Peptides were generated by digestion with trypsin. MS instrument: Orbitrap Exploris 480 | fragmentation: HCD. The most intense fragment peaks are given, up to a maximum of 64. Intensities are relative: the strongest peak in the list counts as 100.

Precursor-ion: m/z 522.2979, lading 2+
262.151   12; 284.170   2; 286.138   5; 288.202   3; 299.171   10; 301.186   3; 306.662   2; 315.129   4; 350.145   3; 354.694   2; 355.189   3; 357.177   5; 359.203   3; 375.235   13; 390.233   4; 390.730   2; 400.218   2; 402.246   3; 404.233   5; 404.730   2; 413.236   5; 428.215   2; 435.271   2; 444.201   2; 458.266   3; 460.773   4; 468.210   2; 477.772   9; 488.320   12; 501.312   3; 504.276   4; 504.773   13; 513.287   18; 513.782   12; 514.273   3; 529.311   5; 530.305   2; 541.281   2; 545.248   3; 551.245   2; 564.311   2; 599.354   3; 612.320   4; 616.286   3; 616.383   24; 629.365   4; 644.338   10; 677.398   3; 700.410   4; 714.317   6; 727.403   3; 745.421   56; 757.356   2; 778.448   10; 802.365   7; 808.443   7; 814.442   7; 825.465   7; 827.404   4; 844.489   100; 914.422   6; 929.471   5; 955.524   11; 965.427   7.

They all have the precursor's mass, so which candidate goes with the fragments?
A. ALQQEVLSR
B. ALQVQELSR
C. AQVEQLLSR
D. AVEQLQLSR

C.

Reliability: high
Annotation: 262.151 y2 | 375.235 y3 | 488.320 y4 | 616.383 y5 | 745.421 y6 | 844.489 y7 | 299.171 b3 | 428.215 b4 | 599.354 y5-NH3 | 727.403 y6-H2O | 955.524 y8-NH3 | 477.772 y8-H2O(2+) | 400.218 a4 | 513.287 prec-H2O(2+) | 513.782 prec-NH3(2+) | 357.177 int(QVE)
Looks chimeric with: VAAENIYWATC[+57.0215]HK, charge 3, m/z 521.58; its peaks: 284.170 y2 | 444.201 y3 | 545.248 y4 | 616.286 y5 | 802.365 y6 | 965.427 y7